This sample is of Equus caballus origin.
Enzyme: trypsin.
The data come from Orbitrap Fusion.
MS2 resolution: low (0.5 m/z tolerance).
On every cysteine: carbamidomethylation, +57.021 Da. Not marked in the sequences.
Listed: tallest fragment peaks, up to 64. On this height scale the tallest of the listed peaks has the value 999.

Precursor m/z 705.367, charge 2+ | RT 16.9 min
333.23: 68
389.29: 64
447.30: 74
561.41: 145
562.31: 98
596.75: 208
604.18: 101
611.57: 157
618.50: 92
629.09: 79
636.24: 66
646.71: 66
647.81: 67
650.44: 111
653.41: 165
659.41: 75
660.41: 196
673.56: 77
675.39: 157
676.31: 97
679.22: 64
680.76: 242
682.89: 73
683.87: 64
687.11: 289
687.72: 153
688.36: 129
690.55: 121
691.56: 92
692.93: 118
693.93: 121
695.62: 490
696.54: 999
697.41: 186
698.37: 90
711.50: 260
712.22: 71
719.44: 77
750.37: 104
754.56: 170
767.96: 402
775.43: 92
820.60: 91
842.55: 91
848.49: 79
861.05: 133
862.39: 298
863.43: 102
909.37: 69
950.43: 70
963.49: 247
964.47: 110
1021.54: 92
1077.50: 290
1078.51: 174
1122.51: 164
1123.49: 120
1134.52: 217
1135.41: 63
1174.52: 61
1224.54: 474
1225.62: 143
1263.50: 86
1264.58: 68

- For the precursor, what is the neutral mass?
  M = (m/z − 1.00728) × 2 = 1408.719 Da.

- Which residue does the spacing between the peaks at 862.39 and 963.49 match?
  The observed gap, 101.10, agrees with the residue mass of threonine (T), 101.05.

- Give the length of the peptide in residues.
  13 residues in total.

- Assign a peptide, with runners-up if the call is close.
  GKFNTSDVTAIEK
Confidence: almost certain

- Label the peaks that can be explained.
  - b3, 333.23
- y3, 389.29
- b4, 447.30
- y5, 561.41
- y6, 660.41
- precursor-H2O++, 696.54
- b7, 750.37
- y7, 775.43
- y8, 862.39
- y8 13C, 863.43
- b9, 950.43
- y9, 963.49
- y9 13C, 964.47
- b10, 1021.54
- y10, 1077.50
- y10 13C, 1078.51
- b11, 1134.52
- b11 13C, 1135.41
- y11, 1224.54
- y11 13C, 1225.62
- b12, 1263.50
- b12 13C, 1264.58

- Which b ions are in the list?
  b3, b4, b7, b9, b10, b11 and b12.

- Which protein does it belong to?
  hexokinase (HK1, A0A5F5PLX4), residues 353 to 365.